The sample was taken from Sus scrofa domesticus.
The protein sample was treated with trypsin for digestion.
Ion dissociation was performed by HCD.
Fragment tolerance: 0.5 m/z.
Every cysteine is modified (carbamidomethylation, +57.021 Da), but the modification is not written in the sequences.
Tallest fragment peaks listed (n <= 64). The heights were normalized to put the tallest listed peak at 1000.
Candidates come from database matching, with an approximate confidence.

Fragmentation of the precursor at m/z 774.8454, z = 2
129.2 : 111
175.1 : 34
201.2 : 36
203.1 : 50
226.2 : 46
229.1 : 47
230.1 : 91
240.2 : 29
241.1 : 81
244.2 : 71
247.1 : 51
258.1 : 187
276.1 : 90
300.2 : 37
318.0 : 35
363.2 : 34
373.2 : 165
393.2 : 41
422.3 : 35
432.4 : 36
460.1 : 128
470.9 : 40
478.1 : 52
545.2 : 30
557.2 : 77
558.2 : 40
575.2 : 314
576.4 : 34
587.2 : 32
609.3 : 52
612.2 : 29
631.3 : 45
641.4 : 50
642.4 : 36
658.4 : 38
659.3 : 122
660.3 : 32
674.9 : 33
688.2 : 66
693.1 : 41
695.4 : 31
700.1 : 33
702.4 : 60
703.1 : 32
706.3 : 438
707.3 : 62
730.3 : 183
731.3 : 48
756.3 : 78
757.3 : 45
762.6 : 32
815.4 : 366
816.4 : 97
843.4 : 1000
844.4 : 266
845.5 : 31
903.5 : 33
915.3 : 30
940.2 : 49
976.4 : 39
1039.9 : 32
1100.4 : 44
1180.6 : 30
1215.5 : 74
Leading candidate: TRPCGSALPCDSDL
Probability correct: 99%
Modifications: only the fixed ones; Intensity explained: 58%; Bonds covered: 8 of 13; Specificity: one end was not made by the enzyme; Residues the ladder does not order: T1-R2, P3-S6, D13-L14
What each peak is: 247.1 is y(2)+ +DL | 609.3 is y(5)+ +CDS | 706.3 is y(6)+ +P | 258.1 is b(2)+ +TR | 659.3 is b(6)+ | 730.3 is b(7)+ +A | 843.4 is b(8)+ +L | 1100.4 is b(10)+ +PC | 1215.5 is b(11)+ +D | 229.1 is y(2)-H2O+ | 688.2 is y(6)-H2O+ | 240.2 is b(2)-H2O+ | 241.1 is b(2)-NH3+ | 641.4 is b(6)-H2O+ | 230.1 is a(2)+ | 631.3 is a(6)+ | 815.4 is a(8)+ | 660.3 is b(6)+ 13C | 707.3 is y(6)+ 13C | 731.3 is b(7)+ 13C | 844.4 is b(8)+ 13C